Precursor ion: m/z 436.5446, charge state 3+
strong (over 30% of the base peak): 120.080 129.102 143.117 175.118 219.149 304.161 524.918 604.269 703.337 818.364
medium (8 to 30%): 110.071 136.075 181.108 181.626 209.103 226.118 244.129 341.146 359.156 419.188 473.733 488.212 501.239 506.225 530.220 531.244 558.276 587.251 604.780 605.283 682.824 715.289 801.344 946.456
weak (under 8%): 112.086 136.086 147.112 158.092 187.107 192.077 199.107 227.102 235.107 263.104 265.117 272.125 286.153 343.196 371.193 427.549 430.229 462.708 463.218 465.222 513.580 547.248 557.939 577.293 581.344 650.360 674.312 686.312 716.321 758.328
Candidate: VFDKDVGQDER (prob. 99%)
Monoisotopic mass: 1306.6153 Da | Error: -2.6 ppm | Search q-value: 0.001 | Observed mass: 1306.612 Da
Annotated peaks: y1 175.12; y2 304.16; y3 419.19; y4 547.25; y5 604.27; y6 703.34; y7 818.36; y8 946.46; y8^2 473.73; y9^2 531.24; y10^2 604.78; y1-NH3 158.09; y2-H2O 286.15; y4-NH3 530.22; y6-NH3 686.31; y7-NH3 801.34; y8-NH3^2 465.22; a2 219.15; internal-FD-CO 235.11; internal-DK 244.13; internal-FD 263.10; internal-DVG 272.13; internal-KDV 343.20; internal-DKD 359.16; internal-FDKD 506.23; imm R-NH3 112.09; imm F 120.08

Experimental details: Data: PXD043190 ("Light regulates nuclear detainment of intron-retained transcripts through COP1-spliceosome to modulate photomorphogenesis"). Species: Arabidopsis thaliana. Sample conditions: genotype: DCS1 overexpression (YFP tag); treatment: immunoprecipitation bait DCS1 (YFP tag). Digested with trypsin. These are HCD spectra acquired on Orbitrap Fusion.